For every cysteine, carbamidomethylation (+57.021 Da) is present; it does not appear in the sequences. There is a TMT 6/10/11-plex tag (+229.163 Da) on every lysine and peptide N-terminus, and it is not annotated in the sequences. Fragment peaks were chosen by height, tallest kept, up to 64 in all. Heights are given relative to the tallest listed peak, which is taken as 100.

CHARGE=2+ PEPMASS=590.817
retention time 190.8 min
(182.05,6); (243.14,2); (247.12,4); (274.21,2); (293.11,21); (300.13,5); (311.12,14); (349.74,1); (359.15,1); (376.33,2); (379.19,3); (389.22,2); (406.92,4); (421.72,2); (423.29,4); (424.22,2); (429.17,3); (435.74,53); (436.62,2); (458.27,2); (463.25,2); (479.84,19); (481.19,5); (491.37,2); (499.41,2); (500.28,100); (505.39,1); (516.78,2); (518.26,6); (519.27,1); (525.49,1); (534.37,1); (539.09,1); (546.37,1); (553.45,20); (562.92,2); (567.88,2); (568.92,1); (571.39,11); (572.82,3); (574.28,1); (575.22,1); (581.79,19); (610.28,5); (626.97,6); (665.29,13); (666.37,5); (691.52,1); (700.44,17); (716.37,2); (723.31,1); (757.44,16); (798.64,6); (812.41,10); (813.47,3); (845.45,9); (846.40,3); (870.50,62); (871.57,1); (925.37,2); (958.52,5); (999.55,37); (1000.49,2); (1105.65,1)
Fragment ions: 182.05 is y1, 293.11 is y2-18, 311.12 is y2, 424.22 is y3, 481.19 is y4, 553.45 is b3-18, 571.39 is b3, 581.79 is parent-18^2, 610.28 is y5, 700.44 is b4, 757.44 is b5, 870.50 is b6, 871.57 is b6+i, 999.55 is b7, 1000.49 is b7+i
Peptide: EVLEGLEY
Conf.: secure, 99%
Alternative assignments: n/a
PTMs: only the fixed ones
Monoisotopic mass: 1179.6226 Da
Share of listed intensity explained: 44%
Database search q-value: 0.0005
Protein match: Serine/threonine-protein kinase OSR1 (Oxsr1, A0A8I5ZNK2)
Position in protein: 129-136
Taxon: Rattus norvegicus
Measured neutral mass: 1179.619 Da
Peptide ends: one end was not made by the enzyme

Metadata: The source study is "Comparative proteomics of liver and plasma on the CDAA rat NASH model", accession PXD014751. Material from Rattus norvegicus was analysed. Recorded for this sample: strain: Han Wistar (RjHan:WI); time: 12 weeks on diet; diet: CDAA and CSAA animals mixed in one TMT plex. Cleavage enzyme: trypsin. Measured on Orbitrap Fusion Lumos (CID). The fragment scans are low resolution (about ±0.5 m/z).